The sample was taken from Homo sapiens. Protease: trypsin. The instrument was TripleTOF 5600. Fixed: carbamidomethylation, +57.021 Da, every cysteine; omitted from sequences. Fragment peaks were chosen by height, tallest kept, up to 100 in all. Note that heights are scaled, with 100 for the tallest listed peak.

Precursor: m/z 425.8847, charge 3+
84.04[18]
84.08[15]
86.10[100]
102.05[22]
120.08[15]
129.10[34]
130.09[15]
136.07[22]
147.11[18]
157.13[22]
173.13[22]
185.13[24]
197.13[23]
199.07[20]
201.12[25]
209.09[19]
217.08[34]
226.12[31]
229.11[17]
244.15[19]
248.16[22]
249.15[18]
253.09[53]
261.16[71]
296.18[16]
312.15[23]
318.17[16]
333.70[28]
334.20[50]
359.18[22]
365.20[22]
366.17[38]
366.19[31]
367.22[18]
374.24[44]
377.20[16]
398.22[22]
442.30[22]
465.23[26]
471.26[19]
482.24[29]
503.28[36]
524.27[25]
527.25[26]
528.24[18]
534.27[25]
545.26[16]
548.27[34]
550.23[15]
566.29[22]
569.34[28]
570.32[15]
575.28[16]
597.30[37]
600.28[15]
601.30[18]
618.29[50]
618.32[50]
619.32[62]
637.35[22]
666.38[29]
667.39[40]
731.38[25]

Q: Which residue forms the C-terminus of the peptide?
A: Lysine [K].

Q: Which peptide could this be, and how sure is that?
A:
#1 SLQSELDEINK (prob. 99%)

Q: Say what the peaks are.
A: 84.04 = E-H2O immonium; 86.10 = L/I immonium; 102.05 = E immonium; 129.10 = y(1)-H2O; 130.09 = y(1)-NH3; 147.11 = y(1); 173.13 = a(2); 201.12 = b(2); 261.16 = y(2); 312.15 = b(3)-NH3; 374.24 = y(3); 465.23 = y(8)-H2O++; 503.28 = y(4); 527.25 = b(5)-H2O; 528.24 = b(5)-NH3; 545.26 = b(5); 618.32 = y(5); 731.38 = y(6)

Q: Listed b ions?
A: b2 and b5.

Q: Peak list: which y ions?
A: y1, y2, y3, y4, y5 and y6.

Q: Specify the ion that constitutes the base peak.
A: m/z 86.10 is L/I immonium: the immonium ion of leucine or isoleucine.